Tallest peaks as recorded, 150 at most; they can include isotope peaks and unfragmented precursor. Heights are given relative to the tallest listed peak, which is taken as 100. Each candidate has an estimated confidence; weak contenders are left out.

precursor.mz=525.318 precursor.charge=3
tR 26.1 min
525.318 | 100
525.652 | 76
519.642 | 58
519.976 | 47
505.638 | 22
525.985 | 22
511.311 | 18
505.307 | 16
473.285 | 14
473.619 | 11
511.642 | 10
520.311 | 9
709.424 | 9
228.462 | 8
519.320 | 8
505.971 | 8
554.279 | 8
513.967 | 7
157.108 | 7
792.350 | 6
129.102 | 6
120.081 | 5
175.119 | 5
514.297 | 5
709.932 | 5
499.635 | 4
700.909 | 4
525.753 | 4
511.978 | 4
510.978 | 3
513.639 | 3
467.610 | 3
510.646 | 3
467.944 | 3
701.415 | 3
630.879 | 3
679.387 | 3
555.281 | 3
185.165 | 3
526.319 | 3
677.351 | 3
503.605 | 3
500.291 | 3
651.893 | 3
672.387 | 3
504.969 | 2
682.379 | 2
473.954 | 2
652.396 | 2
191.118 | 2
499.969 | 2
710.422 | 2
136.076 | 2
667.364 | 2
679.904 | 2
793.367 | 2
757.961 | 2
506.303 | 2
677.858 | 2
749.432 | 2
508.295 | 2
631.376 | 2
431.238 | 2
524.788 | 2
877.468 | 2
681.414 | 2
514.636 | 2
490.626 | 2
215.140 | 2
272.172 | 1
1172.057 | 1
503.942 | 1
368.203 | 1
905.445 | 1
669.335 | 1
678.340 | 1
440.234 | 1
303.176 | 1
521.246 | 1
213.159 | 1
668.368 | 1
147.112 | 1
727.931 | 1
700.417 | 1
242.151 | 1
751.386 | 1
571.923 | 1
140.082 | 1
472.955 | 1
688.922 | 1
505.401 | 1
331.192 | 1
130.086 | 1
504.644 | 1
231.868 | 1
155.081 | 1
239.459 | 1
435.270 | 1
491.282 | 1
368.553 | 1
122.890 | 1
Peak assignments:
y(1) 175.119
y(2) 272.172
y(13)(2+) 709.424
y(13)(3+) 473.285
b(4) 368.203
b(7) 679.387
b(12)(2+) 651.893
b(13)(2+) 700.417
y(1)-18 157.108
y(4)-17 508.295
y(13)-17(2+) 700.909
b(7)-18(2+) 331.192
prec-18(3+) 519.320
prec-17(3+) 519.642
prec(3+) 525.318
internal TRPR 511.311
y(13)(3+) iso1 473.619
y(13)(3+) iso2 473.954
prec-17(3+) iso1 519.976
prec-17(3+) iso2 520.311
prec(3+) iso1 525.652
prec(3+) iso2 525.985
prec(3+) iso3 526.319
b(12)(2+) iso1 652.396
y(13)-17(2+) iso1 701.415
y(13)(2+) iso1 709.932
Potential peptides: {"RGPGPLTLTRPRPR": "90%"}
Modifications: none | Calculated mass: 1572.9325 Da | Backbone bonds with an ion: 5 of 13 | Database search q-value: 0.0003 | Measured neutral mass: 1572.932 Da | Order not fixed by the main ion series: G2-G4, P5-T7, L8-R12
Likely interfering peptide: AFSRSENLINHQR (3+), giving y(2) 303.176, y(3) 440.234, y(4) 554.279, y(5) 667.364, b(8) 905.445

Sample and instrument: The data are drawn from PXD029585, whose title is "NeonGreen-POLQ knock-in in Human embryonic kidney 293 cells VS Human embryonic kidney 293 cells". The biological source of the sample is Homo sapiens. The sample: strain: HEK-293T; material: nuclear extract; extract: mNeonGreen-Trap immunoprecipitation. enzyme=trypsin. Acquisition: HCD on Orbitrap Exploris 480.